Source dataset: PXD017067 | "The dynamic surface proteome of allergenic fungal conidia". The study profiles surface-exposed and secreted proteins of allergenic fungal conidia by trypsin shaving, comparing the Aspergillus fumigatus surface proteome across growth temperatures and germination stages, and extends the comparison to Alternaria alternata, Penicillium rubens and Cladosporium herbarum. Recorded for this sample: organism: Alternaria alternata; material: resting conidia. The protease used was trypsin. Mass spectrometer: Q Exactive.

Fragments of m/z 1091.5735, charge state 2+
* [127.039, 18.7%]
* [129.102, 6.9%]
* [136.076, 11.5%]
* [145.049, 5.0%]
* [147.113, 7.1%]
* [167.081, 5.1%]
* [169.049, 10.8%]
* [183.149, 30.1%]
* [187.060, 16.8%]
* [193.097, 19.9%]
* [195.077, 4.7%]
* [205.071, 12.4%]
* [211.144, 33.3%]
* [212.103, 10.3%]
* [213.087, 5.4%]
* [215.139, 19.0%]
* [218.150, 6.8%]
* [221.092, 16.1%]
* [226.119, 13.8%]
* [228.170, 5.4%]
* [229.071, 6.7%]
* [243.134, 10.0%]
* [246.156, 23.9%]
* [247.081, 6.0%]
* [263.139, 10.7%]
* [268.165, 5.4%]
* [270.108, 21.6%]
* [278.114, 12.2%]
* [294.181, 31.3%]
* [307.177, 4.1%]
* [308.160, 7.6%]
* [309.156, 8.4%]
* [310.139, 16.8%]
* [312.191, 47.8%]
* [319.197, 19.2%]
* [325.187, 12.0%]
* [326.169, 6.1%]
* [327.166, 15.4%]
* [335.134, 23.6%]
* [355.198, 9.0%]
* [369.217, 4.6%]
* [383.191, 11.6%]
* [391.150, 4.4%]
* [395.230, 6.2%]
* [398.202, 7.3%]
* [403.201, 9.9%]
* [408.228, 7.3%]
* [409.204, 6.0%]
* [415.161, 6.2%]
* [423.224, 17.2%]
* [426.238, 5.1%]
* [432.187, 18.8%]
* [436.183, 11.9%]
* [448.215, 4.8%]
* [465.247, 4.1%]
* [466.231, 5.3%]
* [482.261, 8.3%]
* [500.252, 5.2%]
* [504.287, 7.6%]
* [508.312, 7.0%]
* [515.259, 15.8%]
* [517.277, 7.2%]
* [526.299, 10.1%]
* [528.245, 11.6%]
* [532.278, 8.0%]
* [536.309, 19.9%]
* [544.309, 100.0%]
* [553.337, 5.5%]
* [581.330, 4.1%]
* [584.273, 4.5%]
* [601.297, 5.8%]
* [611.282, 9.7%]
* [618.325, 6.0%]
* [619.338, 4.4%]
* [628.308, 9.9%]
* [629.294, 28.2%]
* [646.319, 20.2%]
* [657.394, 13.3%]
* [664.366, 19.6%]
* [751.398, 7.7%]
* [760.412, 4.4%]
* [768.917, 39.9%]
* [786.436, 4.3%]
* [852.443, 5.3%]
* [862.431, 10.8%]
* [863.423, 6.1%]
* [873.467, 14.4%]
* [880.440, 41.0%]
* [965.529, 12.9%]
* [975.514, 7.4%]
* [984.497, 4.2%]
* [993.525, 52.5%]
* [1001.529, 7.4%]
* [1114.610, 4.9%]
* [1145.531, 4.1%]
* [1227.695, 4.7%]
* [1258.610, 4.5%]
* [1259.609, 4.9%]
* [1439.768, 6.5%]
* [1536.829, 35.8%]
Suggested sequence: GYNPLTPPDLLQSEIPQTAK
Chance of being right: 0.99
PTMs: none | Elemental formula: C98H156N24O32 | Matched intensity: 51% | Protein: Phospho-2-dehydro-3-deoxyheptonate aldolase (AA0117_g7698, A0A177DNZ4) | Position in protein: 23-42 | Neutral mass: 2181.132 Da | Stretches of unproven order: G1-Y2, L5-T6, P8-D9, P16-Q17
Explained peaks: 147.113 [y1], 218.150 [y2], 319.197 [y3], 544.309 [y5], 657.394 [y6], 786.436 [y7], 873.467 [y8], 1001.529 [y9], 1114.610 [y10], 1227.695 [y11], 1439.768 [y13], 1536.829 [y14], 768.917 [y14 2+], 221.092 [b2], 335.134 [b3], 432.187 [b4], 646.319 [b6], 129.102 [y1-H2O], 526.299 [y5-H2O], 984.497 [y9-NH3], 415.161 [b4-NH3], 528.245 [b5-NH3], 628.308 [b6-H2O], 629.294 [b6-NH3], 193.097 [a2], 618.325 [a6], 294.181 [internal-PLT-H2O], 309.156 [internal-PQT-H2O], 310.139 [internal-PPD], 312.191 [internal-PLT], 325.187 [internal-NPL], 326.169 [internal-PDL], 327.166 [internal-PQT], 398.202 [internal-PQTA], 423.224 [internal-PPDL], 536.309 [internal-PPDLL], 664.366 [internal-PPDLLQ], 136.076 [Y immonium]